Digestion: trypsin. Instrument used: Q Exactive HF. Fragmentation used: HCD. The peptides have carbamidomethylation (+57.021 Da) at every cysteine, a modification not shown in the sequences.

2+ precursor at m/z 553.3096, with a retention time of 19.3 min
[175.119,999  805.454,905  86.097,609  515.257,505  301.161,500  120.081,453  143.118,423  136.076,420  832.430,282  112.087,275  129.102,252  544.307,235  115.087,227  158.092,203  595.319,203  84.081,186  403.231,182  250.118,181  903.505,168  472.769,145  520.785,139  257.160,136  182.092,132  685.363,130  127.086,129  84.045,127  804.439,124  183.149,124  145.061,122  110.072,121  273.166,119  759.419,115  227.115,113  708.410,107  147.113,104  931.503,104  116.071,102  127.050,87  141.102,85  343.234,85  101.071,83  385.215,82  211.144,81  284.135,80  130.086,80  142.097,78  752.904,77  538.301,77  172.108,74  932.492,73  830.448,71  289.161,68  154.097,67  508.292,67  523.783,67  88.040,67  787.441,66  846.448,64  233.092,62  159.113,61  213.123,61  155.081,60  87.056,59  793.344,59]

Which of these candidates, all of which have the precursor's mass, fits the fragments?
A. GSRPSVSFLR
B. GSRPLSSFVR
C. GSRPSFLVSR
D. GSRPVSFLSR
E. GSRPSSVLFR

The peptide is GSRPLSSFVR (B).

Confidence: 99%
Assigned peaks:
175.119 y1
508.292 y4
595.319 y5
708.410 y6
805.454 y7
403.231 y7²⁺
145.061 b2
301.161 b3
685.363 b7
832.430 b8
931.503 b9
158.092 y1-NH3
257.160 y2-NH3
289.161 y5-H2O²⁺
787.441 y7-H2O
472.769 y8-NH3²⁺
127.050 b2-H2O
284.135 b3-NH3
273.166 a3
804.439 a8
903.505 a9
544.307 prec-H2O²⁺
183.149 int PL-CO
211.144 int PL
86.097 imm(L/I)
112.087 imm(R-NH3)
120.081 imm(F)